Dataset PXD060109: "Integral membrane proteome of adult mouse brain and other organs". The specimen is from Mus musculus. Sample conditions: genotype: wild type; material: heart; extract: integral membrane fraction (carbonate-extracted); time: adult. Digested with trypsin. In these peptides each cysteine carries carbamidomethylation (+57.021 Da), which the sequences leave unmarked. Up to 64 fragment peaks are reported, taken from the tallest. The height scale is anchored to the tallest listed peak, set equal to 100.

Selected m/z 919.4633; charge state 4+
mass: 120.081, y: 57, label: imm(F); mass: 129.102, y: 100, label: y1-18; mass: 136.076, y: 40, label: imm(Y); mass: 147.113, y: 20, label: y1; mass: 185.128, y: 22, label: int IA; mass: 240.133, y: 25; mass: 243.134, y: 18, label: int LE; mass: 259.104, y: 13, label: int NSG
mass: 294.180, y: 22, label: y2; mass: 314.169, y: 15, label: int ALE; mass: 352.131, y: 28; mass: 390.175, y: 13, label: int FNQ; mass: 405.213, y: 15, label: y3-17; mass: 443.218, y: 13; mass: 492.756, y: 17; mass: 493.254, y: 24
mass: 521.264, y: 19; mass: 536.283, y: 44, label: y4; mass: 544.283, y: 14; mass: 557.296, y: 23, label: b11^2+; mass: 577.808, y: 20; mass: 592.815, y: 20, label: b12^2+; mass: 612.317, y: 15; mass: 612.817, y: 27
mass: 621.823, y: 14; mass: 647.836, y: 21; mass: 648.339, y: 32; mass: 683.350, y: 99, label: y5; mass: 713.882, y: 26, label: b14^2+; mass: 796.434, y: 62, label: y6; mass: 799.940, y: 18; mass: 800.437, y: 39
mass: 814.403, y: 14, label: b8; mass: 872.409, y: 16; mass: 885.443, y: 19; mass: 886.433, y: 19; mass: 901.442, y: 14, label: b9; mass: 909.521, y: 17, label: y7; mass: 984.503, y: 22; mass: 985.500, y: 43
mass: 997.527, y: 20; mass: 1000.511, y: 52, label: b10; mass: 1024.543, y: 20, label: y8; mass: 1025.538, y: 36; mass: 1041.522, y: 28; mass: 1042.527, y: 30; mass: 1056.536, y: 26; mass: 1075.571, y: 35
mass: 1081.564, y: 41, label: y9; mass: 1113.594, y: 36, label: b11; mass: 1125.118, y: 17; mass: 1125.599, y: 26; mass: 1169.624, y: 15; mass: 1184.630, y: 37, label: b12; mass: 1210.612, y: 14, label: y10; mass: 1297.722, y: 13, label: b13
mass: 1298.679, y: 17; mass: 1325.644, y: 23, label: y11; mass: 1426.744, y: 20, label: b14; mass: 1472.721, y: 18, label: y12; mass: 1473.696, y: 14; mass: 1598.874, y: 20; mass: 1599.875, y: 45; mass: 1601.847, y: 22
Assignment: KPPTFGDASVIALELLNSGYEFDEGS[Formyl]IIFNQFK
Estimated probability: 0.90
Alternatives: none
PTMs: formylation on S26 | Calculated monoisotopic mass: 3673.8192 Da | Bond coverage: 18 of 32 | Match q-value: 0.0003 | Stretches of unproven order: K1-A8, L15-E21, N30-Q31